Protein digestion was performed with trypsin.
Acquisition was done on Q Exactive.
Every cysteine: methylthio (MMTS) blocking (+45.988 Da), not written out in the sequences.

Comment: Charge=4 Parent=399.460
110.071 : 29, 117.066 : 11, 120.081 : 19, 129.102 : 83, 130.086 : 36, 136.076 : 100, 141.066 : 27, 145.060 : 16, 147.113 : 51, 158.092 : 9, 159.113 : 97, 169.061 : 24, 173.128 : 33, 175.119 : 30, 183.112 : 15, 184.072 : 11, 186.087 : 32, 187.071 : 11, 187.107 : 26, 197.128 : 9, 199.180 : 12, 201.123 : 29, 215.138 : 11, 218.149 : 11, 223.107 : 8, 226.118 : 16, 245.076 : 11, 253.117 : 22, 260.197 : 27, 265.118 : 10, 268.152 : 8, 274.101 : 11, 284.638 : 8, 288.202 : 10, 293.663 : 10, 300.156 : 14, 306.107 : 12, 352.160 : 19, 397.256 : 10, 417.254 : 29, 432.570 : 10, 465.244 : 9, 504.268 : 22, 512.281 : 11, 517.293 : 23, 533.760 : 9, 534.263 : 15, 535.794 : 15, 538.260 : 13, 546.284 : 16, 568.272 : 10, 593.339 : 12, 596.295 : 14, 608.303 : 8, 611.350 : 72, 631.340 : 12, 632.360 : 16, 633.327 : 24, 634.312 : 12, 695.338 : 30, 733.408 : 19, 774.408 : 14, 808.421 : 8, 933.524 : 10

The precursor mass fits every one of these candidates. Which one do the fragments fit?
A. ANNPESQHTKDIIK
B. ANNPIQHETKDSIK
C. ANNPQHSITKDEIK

Answer: C
b and y ion matches: 4 for A, 4 for B and 10 for C.

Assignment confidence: almost certain
Matched peaks:
y1-H2O	129.102
y1	147.113
y1-NH3	130.086
b2	186.087
imm(H)	110.071
y2	260.197
b2-NH3	169.061
y4	504.268
y6	733.408
y5	632.360
b10++	546.284
y9++	535.794
y8	933.524
y11+++	432.570
a2	158.092